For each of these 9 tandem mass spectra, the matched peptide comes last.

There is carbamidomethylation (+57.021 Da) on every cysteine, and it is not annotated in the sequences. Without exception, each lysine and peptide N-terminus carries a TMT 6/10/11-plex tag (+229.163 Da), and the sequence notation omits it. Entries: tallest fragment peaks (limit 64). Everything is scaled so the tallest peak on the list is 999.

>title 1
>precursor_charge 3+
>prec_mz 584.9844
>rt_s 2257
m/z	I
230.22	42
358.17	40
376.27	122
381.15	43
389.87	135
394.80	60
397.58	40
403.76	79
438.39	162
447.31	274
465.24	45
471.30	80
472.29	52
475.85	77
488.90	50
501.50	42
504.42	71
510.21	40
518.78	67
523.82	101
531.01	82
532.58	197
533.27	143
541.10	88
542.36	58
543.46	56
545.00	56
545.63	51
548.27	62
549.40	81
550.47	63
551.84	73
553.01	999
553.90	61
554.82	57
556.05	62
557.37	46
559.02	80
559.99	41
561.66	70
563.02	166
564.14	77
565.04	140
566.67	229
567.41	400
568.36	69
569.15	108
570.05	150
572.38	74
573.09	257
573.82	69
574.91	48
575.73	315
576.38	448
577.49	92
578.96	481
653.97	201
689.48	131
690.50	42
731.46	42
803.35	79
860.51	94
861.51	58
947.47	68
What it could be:
#1 AHSGSHSGGGLEAK, probability 99%
PTMs: only the fixed ones
Elemental formula: C68[13C]8H123N21[15N]2O24
Calculated mass: 1751.9320 Da
Matched intensity: 34%
Order not fixed by the main ion series: A1-H6
Ions assigned:
  376.27 y1+ +K
  447.31 y2+ +A
  576.38 y3+ +E
  689.48 y4+ +L
  860.51 y7+ +GGG
  947.47 y8+ +S
  403.76 b6++
  475.85 b8++ +SG
  504.42 b9++ +G
  532.58 b10++ +G
  653.97 b12++ +LE
  523.82 b10-H2O++
  438.39 b7-H2O++ or b2+
  578.96 p-H2O+++
  577.49 y3+ isotope
  690.50 y4+ isotope
  861.51 y7+ isotope

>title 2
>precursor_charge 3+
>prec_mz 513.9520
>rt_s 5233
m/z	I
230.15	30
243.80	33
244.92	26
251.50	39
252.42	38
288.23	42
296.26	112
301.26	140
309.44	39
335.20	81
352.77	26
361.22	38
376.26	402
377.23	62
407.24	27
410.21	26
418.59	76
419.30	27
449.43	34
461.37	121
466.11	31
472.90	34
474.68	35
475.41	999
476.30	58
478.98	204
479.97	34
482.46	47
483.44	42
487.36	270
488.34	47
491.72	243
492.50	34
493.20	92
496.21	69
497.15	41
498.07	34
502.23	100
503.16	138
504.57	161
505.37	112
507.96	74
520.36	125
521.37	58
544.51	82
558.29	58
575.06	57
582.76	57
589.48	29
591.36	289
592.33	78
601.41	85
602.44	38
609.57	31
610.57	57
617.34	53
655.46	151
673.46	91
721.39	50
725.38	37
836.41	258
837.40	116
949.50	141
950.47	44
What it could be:
#1 DAADFSLSQK, probability 99%
PTMs: only the fixed ones
Elemental formula: C62[13C]8H112N14[15N]2O22
Calculated mass: 1538.8346 Da
Matched intensity: 45%
Order not fixed by the main ion series: D1-S6, S8-Q9
Ions assigned:
  376.26 y1+ +K
  591.36 y3+ +SQ
  296.26 y3++
  352.77 y4++ +L
  836.41 b6+
  949.50 b7+ +L
  475.41 b7++
  582.76 b9++ +SQ
  487.36 b3+ or y2-NH3+
  377.23 y1+ isotope
  592.33 y3+ isotope
  837.40 b6+ isotope
  950.47 b7+ isotope

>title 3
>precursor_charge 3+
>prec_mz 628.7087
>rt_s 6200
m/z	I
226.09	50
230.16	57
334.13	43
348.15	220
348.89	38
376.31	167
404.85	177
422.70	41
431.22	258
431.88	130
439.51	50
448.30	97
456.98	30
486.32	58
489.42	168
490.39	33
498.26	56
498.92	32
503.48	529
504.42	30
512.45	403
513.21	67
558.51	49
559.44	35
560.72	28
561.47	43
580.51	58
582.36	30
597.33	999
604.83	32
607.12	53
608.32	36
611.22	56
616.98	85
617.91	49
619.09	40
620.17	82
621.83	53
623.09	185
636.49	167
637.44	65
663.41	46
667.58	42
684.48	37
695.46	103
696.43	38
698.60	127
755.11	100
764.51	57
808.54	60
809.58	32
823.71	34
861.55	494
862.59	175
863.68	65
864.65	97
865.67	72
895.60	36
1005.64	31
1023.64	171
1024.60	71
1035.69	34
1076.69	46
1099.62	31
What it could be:
#1 SQIHISQPQFLK, probability 99%
PTMs: only the fixed ones
Elemental formula: C81[13C]8H144N20[15N]2O22
Calculated mass: 1883.1035 Da
Matched intensity: 59%
Order not fixed by the main ion series: S1-I3
Ions assigned:
  376.31 y1+ +K
  489.42 y2+ +L
  636.49 y3+ +F
  764.51 y4+ +Q
  861.55 y5+ +P
  431.22 y5++
  1076.69 y7+ +SQ
  558.51 b3+ +SQI
  695.46 b4+ +H
  348.15 b4++
  808.54 b5+ +I
  404.85 b5++
  895.60 b6+ +S
  448.30 b6++
  1023.64 b7+ +Q
  512.45 b7++
  698.60 b10++ +PQF
  755.11 b11++ +L
  1005.64 b7-H2O+
  503.48 b7-H2O++
  623.09 p-H2O+++
  490.39 y2+ isotope
  637.44 y3+ isotope
  696.43 b4+ isotope
  809.58 b5+ isotope
  862.59 y5+ isotope
  1024.60 b7+ isotope

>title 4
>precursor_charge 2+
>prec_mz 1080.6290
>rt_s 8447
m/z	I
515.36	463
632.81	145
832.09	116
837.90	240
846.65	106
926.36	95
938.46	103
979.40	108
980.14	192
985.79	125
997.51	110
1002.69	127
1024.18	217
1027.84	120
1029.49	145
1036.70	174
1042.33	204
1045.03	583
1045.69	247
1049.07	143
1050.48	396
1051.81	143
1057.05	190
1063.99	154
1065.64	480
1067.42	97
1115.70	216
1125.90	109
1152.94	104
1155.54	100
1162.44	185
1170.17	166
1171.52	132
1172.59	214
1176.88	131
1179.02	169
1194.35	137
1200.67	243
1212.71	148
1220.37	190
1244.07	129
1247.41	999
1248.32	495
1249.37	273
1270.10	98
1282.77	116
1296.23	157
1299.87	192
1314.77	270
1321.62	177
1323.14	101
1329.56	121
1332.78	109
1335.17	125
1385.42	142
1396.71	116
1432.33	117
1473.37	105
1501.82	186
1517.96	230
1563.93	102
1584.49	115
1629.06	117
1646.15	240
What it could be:
#1 LGDQPVYLPTQMLVK, probability 90%
PTMs: only the fixed ones
Elemental formula: C94[13C]8H168N20[15N]2O26S
Calculated mass: 2159.2430 Da
Matched intensity: 14%
Order not fixed by the main ion series: L1-D3, P5-Y7, T10-K15
Ions assigned:
  1045.69 y7+
  1517.96 y11+
  1646.15 y12+ +Q
  515.36 b3+ +LGD
  1002.69 b7+
  1115.70 b8+ +L
  1212.71 b9+ +P

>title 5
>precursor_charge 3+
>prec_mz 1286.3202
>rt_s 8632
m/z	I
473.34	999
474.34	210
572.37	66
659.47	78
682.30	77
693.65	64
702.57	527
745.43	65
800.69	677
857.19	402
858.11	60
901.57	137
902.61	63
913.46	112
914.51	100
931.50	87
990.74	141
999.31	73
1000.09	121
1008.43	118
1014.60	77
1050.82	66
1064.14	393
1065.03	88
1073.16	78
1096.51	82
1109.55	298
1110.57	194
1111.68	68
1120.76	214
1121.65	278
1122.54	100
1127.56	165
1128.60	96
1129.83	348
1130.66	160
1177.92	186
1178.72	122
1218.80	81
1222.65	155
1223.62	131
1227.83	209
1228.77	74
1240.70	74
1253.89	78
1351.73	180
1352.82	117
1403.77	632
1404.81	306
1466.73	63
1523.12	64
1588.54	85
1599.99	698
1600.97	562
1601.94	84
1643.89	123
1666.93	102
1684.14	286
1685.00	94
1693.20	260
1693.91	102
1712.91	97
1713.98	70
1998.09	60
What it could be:
#1 YSSDPTGALTEDSIDDTFLPVPEYINQSVPK, probability 99%
PTMs: only the fixed ones
Elemental formula: C167[13C]8H268N36[15N]2O59
Calculated mass: 3855.9348 Da
Matched intensity: 79%
Order not fixed by the main ion series: Y1-D4, P5-A8, S13-I14, D15-T17, P20-V21, P22-Y24, N26-Q27, P30-K31
Ions assigned:
  473.34 y2+ +PK
  572.37 y3+ +V
  659.47 y4+ +S
  901.57 y6+ +NQ
  1014.60 y7+ +I
  1403.77 y10+ +PEY
  702.57 y10++
  1599.99 y12+ +PV
  800.69 y12++
  1712.91 y13+ +L
  857.19 y13++
  1096.51 y17++
  1253.89 y20++ +DSI
  1588.54 y27++
  682.30 b4+
  1008.43 b8+
  1121.65 b9+ +L
  1222.65 b10+ +T
  1351.73 b11+ +E
  1466.73 b12+ +D
  1666.93 b14+ +SI
  1998.09 b17+ +DDT
  1073.16 b18++ +F
  1129.83 b19++ +L
  1227.83 b21++ +PV
  1693.20 b29++
  990.74 b17-H2O++
  1064.14 b18-H2O++
  1120.76 b19-H2O++
  1218.80 b21-H2O++
  1684.14 b29-H2O++
  1177.92 b20++ or y8+
  474.34 y2+ isotope
  902.61 y6+ isotope
  1122.54 b9+ isotope
  1223.62 b10+ isotope
  1352.82 b11+ isotope
  1404.81 y10+ isotope
  1600.97 y12+ isotope
  1713.98 y13+ isotope

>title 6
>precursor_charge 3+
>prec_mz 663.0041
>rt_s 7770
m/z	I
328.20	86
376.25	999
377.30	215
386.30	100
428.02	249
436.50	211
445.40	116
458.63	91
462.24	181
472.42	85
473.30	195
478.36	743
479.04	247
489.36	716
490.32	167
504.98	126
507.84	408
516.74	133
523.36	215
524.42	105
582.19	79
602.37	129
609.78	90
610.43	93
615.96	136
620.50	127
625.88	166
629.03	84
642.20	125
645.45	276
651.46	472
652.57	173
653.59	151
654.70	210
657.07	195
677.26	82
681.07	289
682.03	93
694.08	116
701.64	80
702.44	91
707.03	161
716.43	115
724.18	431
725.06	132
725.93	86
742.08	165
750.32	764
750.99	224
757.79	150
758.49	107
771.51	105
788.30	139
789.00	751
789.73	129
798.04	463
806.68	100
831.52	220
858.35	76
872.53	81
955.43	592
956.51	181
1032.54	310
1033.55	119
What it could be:
#1 FIPLATCPPCPEAER, probability 90%
PTMs: only the fixed ones
Elemental formula: C85[13C]4H140N21[15N]O25S2
Calculated mass: 1985.9906 Da
Matched intensity: 25%
Order not fixed by the main ion series: F1-A5, P9-C10, P11-R15
Ions assigned:
  858.35 y7+
  955.43 y8+ +P
  478.36 y8++
  771.51 b5+
  872.53 b6+ +T
  1032.54 b7+ +C
  516.74 b7++
  694.08 b10++ +PPC
  507.84 b7-H2O++
  798.04 b12-H2O++
  462.24 a2+
  956.51 y8+ isotope
  1033.55 b7+ isotope

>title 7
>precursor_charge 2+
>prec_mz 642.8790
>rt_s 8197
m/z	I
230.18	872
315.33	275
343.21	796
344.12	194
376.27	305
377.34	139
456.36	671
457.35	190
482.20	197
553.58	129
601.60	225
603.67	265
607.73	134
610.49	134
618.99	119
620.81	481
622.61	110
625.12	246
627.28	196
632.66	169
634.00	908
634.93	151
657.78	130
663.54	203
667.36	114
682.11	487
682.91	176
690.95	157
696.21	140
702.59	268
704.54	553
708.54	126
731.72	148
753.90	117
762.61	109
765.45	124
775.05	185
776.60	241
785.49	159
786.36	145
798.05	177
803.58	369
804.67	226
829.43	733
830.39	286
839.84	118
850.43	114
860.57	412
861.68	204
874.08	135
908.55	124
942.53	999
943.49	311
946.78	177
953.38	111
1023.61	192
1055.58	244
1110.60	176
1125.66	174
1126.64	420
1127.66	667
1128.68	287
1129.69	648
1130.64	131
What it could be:
#1 LIFTVGYSR, probability 99%
PTMs: only the fixed ones
Elemental formula: C58[13C]4H98N13[15N]O15
Calculated mass: 1283.7441 Da
Matched intensity: 43%
Order not fixed by the main ion series: F3-T4
Ions assigned:
  482.20 y4+
  829.43 y7+ +FTV
  942.53 y8+ +I
  343.21 b1+ +L
  456.36 b2+ +I
  704.54 b4+ +FT
  803.58 b5+ +V
  860.57 b6+ +G
  1023.61 b7+ +Y
  1110.60 b8+ +S
  785.49 b5-H2O+
  315.33 a1+
  634.00 p-H2O++
  457.35 b2+ isotope
  804.67 b5+ isotope
  830.39 y7+ isotope
  861.68 b6+ isotope
  943.49 y8+ isotope

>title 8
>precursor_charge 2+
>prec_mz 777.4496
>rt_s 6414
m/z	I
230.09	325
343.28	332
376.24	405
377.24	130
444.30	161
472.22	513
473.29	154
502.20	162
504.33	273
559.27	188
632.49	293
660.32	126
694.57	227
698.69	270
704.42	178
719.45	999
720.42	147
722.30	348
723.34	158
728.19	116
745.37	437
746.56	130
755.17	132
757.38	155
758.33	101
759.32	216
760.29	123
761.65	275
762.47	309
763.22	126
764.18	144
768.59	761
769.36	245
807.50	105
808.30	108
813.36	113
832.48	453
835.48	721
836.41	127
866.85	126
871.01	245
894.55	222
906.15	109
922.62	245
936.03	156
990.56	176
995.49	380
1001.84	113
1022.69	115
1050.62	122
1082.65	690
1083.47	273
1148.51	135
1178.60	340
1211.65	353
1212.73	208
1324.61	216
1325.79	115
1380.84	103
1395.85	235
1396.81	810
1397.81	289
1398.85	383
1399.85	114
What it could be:
#1 LESYISQQK, probability 99%
PTMs: only the fixed ones
Elemental formula: C64[13C]8H118N14[15N]2O21
Calculated mass: 1552.8867 Da
Matched intensity: 56%
Order not fixed by the main ion series: none
Ions assigned:
  376.24 y1+ +K
  504.33 y2+ +Q
  632.49 y3+ +Q
  719.45 y4+ +S
  832.48 y5+ +I
  995.49 y6+ +Y
  1082.65 y7+ +S
  1211.65 y8+ +E
  343.28 b1+ +L
  472.22 b2+ +E
  559.27 b3+ +S
  722.30 b4+ +Y
  835.48 b5+ +I
  922.62 b6+ +S
  1050.62 b7+ +Q
  1178.60 b8+ +Q
  704.42 b4-H2O+
  444.30 a2+
  807.50 a5+
  894.55 a6+
  768.59 p-H2O++
  377.24 y1+ isotope
  473.29 b2+ isotope
  720.42 y4+ isotope
  723.34 b4+ isotope
  836.41 b5+ isotope
  1083.47 y7+ isotope
  1212.73 y8+ isotope

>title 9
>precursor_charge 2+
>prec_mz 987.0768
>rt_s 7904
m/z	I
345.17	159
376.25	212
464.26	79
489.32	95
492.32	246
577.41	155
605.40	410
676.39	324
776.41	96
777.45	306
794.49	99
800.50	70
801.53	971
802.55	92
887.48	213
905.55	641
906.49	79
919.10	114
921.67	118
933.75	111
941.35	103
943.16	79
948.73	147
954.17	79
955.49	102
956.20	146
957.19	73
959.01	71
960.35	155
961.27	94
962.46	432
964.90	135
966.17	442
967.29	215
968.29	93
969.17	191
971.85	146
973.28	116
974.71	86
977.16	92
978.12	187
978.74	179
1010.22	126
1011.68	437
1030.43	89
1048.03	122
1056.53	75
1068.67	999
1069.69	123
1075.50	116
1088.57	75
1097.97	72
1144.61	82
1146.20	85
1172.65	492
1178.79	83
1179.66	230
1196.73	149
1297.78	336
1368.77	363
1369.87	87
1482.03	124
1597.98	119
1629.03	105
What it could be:
#1 DFIATQGPLPNTLK, probability 99%
PTMs: only the fixed ones
Elemental formula: C85[13C]8H151N19[15N]2O25
Calculated mass: 1972.1399 Da
Matched intensity: 66%
Order not fixed by the main ion series: P8-L9, P10-T12
Ions assigned:
  376.25 y1+ +K
  489.32 y2+ +L
  801.53 y5+ +PNT
  1011.68 y7+ +PL
  1068.67 y8+ +G
  1196.73 y9+ +Q
  1297.78 y10+ +T
  1368.77 y11+ +A
  1482.03 y12+ +I
  1629.03 y13+ +F
  345.17 b1+ +D
  492.32 b2+ +F
  605.40 b3+ +I
  676.39 b4+ +A
  777.45 b5+ +T
  905.55 b6+ +Q
  962.46 b7+ +G
  1172.65 b9+ +PL
  1597.98 b13+
  1178.79 y9-H2O+
  1179.66 y9-NH3+
  887.48 b6-H2O+
  464.26 a2+
  577.41 a3+
  978.12 p-H2O++
  802.55 y5+ isotope
  906.49 b6+ isotope
  1069.69 y8+ isotope
  1369.87 y11+ isotope

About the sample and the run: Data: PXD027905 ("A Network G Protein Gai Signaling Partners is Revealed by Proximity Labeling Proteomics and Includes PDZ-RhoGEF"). Sample source (organism): Homo sapiens. The proteins had been digested by trypsin. The instrument in this experiment was Orbitrap Fusion; ions were fragmented by CID. Expect fragment mass errors of up to 0.5 m/z.